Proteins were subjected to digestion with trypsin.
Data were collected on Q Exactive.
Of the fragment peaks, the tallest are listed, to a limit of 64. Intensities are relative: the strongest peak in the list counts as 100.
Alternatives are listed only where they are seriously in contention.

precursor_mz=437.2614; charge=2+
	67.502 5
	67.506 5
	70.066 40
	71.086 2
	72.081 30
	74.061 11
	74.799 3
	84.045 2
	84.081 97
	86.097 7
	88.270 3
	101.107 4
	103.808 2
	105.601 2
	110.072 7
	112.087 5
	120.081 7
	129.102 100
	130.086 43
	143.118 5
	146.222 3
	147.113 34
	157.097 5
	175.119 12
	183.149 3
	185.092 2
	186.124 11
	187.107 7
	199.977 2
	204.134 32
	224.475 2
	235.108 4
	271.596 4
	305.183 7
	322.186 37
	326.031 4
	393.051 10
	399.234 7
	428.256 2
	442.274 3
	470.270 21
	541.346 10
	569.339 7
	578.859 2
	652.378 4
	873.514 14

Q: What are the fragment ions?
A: 147.113 is y1, 204.134 is y2, 305.183 is y3, 399.234 is b3, 470.270 is b4, 569.339 is b5, 129.102 is y1-H2O, 130.086 is y1-NH3, 186.124 is y2-H2O, 187.107 is y2-NH3, 652.378 is b6-H2O, 442.274 is a4, 541.346 is a5, 428.256 is prec-H2O^2, 873.514 is prec, 72.081 is Imm-V, 74.061 is Imm-T, 84.045 is Imm-E-H2O, 84.081 is Imm-K-NH3, 86.097 is Imm-L/I, 101.107 is Imm-K, 112.087 is Imm-R-NH3

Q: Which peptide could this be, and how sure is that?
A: RIEAVTGK
Conf.: very high

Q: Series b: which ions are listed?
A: b3, b4 and b5.

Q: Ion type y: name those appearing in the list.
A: y1, y2 and y3.